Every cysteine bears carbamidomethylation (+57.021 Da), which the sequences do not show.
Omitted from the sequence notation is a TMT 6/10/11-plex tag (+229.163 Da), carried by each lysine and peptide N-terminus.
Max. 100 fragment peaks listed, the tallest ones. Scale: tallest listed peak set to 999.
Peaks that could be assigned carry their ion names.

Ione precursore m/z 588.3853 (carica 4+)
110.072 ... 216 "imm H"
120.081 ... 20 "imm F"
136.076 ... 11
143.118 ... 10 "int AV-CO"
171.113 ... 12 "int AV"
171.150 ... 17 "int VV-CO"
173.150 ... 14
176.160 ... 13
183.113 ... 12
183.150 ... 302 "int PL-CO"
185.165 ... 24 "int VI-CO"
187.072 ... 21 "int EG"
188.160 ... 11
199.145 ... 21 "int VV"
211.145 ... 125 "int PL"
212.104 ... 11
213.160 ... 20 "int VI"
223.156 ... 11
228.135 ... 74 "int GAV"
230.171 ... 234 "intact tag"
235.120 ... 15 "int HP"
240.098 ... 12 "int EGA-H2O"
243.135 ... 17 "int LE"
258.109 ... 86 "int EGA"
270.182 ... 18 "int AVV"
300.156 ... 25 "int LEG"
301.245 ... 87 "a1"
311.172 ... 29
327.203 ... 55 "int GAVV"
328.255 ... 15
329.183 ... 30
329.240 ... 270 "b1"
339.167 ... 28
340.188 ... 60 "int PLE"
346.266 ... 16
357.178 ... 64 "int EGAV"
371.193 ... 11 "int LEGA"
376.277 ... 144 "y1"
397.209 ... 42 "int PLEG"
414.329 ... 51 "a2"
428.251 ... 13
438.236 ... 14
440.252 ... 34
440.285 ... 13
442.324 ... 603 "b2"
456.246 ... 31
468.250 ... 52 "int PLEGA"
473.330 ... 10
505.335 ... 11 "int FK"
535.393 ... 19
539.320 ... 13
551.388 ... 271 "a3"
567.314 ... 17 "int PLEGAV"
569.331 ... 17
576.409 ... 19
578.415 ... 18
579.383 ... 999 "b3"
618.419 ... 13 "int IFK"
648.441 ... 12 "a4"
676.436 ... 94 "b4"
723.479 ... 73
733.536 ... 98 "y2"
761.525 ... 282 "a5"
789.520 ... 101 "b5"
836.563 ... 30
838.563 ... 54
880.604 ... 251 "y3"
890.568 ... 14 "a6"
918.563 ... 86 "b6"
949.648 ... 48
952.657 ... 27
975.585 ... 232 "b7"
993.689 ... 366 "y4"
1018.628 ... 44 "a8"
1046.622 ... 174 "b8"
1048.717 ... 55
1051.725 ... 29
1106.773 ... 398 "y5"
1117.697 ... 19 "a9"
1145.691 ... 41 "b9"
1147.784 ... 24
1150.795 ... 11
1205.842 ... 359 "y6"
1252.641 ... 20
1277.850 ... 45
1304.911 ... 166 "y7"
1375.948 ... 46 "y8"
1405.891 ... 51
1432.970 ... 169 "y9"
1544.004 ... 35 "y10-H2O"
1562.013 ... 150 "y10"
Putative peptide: VLHPLEGAVVIIFKK
Reliability: confident
Also possible: none close
Chemical formula: C105[13C]12H195N22[15N]3O24; Calculated mass: 2349.5120 Da; Error: +0.0 ppm; Cleavages seen: 14 of 14; Protein's organism: Homo sapiens; Observed mass: 2349.512 Da; Stretches of unproven order: none

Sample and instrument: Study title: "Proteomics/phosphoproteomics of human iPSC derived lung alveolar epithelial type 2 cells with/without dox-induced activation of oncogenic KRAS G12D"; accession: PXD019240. Sample: Homo sapiens. Proteins were subjected to digestion with trypsin. The data come from Q Exactive HF-X. Peaks come from MaxQuant's processed lists, in which most multiply charged fragments are given as 1+.